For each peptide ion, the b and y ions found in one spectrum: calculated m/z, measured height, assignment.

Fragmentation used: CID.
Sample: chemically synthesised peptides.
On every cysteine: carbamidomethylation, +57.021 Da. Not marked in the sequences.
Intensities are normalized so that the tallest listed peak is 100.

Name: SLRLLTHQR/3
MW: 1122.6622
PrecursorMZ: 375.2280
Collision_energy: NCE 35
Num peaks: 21
175.119 100 y1
179.116 3 b3++
201.123 16 b2
220.622 42 y3++
235.658 5 b4++
271.146 25 y4++
292.200 25 b5++
303.178 72 y2
327.688 6 y5++
342.724 20 b6++
357.224 89 b3
384.230 3 y6++
411.253 16 b7++
440.236 88 y3
462.280 48 y7++
470.309 53 b4
475.283 81 b8++
518.822 14 y8++
541.284 33 y4
583.393 28 b5
684.440 14 b6

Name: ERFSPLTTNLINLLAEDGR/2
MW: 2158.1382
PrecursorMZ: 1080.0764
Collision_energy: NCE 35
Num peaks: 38
347.167 8 y3
433.219 2 b3
476.210 3 y4
520.251 2 b4
547.247 6 y5
580.309 2 b10++
660.331 5 y6
730.388 3 b6
750.414 3 b13++
771.928 1 y14++
773.415 6 y7
806.956 1 b14++
820.454 1 y15++
831.436 1 b7
842.475 1 b15++
887.458 15 y8
932.484 3 b8
937.505 2 y17++
1000.542 16 y9
1015.555 100 y18++
1046.526 6 b9
1113.626 10 y10
1159.611 8 b10
1227.669 9 y11
1272.695 11 b11
1328.717 15 y12
1386.738 9 b12
1429.765 16 y13
1499.822 11 b13
1542.849 3 y14
1612.906 12 b14
1639.901 23 y15
1683.943 4 b15
1726.933 8 y16
1812.985 13 b16
1874.002 13 y17
1928.012 96 b17
1985.034 5 b18

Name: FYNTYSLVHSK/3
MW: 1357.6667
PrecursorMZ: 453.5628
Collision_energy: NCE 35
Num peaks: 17
234.145 3 y2
292.182 2 y5++
311.139 15 b2
335.698 6 y6++
371.204 5 y3
417.229 5 y7++
425.182 2 b3
467.753 7 y8++
470.272 9 y4
524.775 100 y9++
526.230 8 b4
563.272 2 b9++
583.356 6 y5
606.788 36 b10++
670.388 15 y6
689.293 2 b5
833.452 5 y7

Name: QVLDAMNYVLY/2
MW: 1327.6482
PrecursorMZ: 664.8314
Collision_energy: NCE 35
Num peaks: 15
295.165 44 y2
341.218 5 b3
394.234 8 y3
456.245 3 b4
527.282 3 b5
557.297 6 y4
658.323 5 b6
671.340 6 y5
772.366 13 b7
802.380 3 y6
873.417 3 y7
935.429 13 b8
988.444 10 y8
1034.498 100 b9
1147.582 48 b10

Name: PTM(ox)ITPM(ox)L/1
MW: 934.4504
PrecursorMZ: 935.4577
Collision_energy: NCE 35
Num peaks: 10
279.137 2 y2
346.143 13 b3
376.190 59 y3
459.227 18 b4
477.238 21 y4
560.275 100 b5
657.328 3 b6
737.357 4 y6
804.363 20 b7
838.405 1 y7